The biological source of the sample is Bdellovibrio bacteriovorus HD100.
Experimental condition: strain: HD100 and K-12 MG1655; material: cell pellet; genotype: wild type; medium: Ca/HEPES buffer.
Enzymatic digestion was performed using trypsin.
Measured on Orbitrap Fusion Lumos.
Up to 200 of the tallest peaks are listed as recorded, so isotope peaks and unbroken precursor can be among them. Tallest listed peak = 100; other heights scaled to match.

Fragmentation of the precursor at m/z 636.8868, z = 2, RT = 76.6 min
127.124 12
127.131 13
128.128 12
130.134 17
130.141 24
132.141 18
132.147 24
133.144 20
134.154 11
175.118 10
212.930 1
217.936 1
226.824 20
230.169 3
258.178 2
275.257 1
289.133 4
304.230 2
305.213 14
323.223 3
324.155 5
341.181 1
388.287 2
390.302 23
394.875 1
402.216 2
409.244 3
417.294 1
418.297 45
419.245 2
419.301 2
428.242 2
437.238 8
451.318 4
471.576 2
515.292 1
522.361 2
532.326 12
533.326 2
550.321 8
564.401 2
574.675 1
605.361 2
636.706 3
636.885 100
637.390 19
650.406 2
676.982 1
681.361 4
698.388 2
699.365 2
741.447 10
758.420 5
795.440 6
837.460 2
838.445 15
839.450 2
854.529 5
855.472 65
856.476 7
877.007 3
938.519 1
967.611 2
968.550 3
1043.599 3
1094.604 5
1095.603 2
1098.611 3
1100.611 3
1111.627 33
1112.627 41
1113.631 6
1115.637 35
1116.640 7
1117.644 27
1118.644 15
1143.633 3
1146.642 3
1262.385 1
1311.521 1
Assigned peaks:
y1 +R 175.118
y3 +LM 419.245
y4 +I 532.326
y6 +PE 758.420
y7 +P 855.472
y7²⁺ 428.242
b1 +(tmtpro)-I 418.297
b4 +PPE 741.447
b5 +I 854.529
b6 +L 967.611
y2-NH3 289.133
y3-NH3 402.216
y7-H2O 837.460
y7-NH3 838.445
a1 390.302
precursor²⁺ 636.885
internal-PPE 324.155
internal-PPEI 437.238
internal-PPEIL 550.321
internal-PPEILM 681.361
whole tag 305.213
reporter ion 127.124
reporter ion 127.131
reporter ion 128.128
reporter ion 130.134
reporter ion 130.141
reporter ion 132.141
reporter ion 132.147
reporter ion 133.144
reporter ion 134.154
b1 13C 419.301
y4 13C 533.326
precursor²⁺ 13C 637.390
y7-NH3 13C 839.450
y7 13C 856.476
Plausible peptides:
  (tmtpro)-IPPEILMR, probability 0.99
Monoisotopic mass: 1271.7596 Da
Error: -0.4 ppm
Cleavages seen: 6 of 7
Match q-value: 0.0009
Precursor neutral mass: 1271.759 Da